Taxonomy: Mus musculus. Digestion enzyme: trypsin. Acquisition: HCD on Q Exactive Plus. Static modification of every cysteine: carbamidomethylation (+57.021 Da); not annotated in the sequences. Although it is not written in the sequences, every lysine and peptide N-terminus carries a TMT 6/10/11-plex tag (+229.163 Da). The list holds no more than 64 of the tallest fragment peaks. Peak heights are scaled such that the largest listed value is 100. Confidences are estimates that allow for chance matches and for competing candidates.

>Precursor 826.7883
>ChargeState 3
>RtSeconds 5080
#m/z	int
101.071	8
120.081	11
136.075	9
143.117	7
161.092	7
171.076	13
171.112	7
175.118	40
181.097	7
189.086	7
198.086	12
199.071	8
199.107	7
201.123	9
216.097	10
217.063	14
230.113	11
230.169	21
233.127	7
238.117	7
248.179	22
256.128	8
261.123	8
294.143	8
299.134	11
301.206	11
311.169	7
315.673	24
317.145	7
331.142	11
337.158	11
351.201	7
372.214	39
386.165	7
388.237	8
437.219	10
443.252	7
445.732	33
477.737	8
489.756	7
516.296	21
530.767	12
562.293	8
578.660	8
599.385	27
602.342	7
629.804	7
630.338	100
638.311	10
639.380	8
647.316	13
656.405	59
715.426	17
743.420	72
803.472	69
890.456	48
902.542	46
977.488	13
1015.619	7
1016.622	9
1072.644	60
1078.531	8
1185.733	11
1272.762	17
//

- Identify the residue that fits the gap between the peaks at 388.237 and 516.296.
  Delta = 128.059; match: glutamine (Q) (residue mass 128.059).

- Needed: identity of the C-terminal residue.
  Arginine [R].

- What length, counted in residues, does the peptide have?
  Residue count: 21.

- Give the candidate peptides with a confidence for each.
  {"ASQNLM(ox)STQSLGIVFGPTLLR": "99%"}

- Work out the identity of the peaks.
  * 101.07 = imm Q
* 120.08 = imm F
* 143.12 = int. LG-CO
* 161.09 = int. ST-CO
* 171.08 = int. ST-H2O
* 171.11 = int. LG
* 175.12 = y1
* 181.10 = int. PT-H2O
* 189.09 = int. ST
* 198.09 = int. SQ-H2O
* 199.11 = int. PT
* 201.12 = int. SL
* 216.10 = int. SQ
* 230.11 = int. TQ
* 230.17 = tag ion
* 238.12 = int. GPT-H2O
* 256.13 = int. GPT
* 261.12 = int. LM(ox)
* 299.13 = int. STQ-H2O
* 301.21 = b1
* 317.15 = int. STQ
* 388.24 = b2
* 516.30 = b3
* 599.39 = y5
* 602.34 = a4
* 630.34 = b4
* 639.38 = y6-NH3
* 656.41 = y6
* 715.43 = a5
* 743.42 = b5
* 803.47 = y7
* 890.46 = b6
* 902.54 = y8
* 977.49 = b7
* 1015.62 = y9
* 1016.62 = y9 isotope
* 1072.64 = y10
* 1078.53 = b8
* 1185.73 = y11
* 1272.76 = y12

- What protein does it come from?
  Rho GTPase-activating protein 15 (Arhgap15, Q811M1), residues 426 to 446.

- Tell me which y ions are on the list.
  y1, y5, y6, y7, y8, y9, y10, y11 and y12.

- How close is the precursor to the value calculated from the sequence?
  Calculation gives m/z 826.7911, hence an error of -3.4 ppm.